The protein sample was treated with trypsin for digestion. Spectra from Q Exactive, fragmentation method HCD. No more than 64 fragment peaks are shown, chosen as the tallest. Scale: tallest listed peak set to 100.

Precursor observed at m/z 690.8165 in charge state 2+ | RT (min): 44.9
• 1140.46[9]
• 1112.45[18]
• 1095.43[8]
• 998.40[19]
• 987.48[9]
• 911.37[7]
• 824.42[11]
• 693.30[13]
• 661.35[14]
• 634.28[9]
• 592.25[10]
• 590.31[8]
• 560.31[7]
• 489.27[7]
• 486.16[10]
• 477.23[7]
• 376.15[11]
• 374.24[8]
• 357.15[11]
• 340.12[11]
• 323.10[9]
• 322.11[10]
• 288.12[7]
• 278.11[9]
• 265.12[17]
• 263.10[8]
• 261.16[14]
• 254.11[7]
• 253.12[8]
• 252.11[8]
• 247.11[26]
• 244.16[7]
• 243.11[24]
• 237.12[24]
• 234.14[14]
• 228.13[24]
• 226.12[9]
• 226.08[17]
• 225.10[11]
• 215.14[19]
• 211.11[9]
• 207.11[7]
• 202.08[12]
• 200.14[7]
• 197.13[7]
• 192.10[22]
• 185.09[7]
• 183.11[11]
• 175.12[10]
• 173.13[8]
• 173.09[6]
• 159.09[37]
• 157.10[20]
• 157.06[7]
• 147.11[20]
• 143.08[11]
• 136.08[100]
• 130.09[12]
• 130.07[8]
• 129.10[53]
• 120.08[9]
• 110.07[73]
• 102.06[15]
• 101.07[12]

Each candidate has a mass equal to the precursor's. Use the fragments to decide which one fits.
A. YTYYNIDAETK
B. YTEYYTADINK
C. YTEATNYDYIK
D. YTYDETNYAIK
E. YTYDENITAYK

YTEYYTADINK, labeled B. The b and y ion matches total 3 for A, 9 for B, 3 for C, 3 for D and 3 for E.

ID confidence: almost certain, 99%
Fragment annotation: imm Y 136.08, y1-H2O 129.10, b2-H2O 247.11, a2 237.12, y1 147.11, b2 265.12, imm E 102.06, y6 661.35, y2 261.16, y1-NH3 130.09, b3-H2O 376.15, y7 824.42, y8 987.48, y3 374.24, TAD internal 288.12, y4 489.27, y5 560.31